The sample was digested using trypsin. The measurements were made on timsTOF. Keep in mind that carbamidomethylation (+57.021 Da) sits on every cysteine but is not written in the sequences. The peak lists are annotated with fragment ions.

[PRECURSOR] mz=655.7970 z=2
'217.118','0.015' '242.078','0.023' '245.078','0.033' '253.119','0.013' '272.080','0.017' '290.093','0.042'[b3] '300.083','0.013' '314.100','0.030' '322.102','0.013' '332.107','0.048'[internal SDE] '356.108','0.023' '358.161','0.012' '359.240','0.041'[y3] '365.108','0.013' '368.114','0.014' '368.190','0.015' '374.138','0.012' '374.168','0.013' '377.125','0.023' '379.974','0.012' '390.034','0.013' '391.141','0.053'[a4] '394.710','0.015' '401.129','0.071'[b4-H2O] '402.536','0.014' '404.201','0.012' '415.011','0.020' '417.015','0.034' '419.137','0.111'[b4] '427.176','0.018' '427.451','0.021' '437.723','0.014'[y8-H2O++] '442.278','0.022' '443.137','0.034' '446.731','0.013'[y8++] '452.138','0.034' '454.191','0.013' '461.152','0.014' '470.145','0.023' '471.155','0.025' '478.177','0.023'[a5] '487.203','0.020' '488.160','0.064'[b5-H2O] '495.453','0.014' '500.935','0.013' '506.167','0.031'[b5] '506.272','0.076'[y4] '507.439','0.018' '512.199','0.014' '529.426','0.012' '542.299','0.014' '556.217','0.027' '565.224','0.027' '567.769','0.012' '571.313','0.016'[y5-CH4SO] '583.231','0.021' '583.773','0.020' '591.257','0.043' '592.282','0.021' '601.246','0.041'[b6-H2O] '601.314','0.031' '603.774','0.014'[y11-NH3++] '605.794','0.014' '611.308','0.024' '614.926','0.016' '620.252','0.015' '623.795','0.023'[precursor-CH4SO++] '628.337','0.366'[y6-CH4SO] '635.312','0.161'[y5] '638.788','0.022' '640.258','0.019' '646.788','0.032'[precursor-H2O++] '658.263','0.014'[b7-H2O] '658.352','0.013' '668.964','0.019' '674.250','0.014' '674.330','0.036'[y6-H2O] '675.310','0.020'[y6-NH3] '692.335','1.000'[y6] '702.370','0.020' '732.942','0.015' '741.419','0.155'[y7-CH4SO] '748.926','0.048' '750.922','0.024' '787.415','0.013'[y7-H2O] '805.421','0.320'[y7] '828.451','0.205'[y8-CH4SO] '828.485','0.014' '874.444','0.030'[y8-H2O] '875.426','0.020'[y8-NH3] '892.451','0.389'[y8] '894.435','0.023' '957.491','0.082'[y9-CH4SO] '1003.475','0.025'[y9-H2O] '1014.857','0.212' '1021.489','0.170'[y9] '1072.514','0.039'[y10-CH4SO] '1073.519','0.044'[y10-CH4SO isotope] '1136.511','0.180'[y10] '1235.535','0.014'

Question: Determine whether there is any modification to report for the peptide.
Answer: Yes. Reportable: oxidation on M9.

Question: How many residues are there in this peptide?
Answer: The peptide has 12 residues.

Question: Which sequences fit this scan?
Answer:
1) SSDESLGEM(ox)ALR - almost certain

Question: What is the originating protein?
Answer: Cyclin-G1 (CCNI2, E1BC90), residues 25 to 36.

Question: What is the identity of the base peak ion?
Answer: The ion observed at m/z 692.335 is y6. It represents the last 6 residues (GEMALR), charge 1+.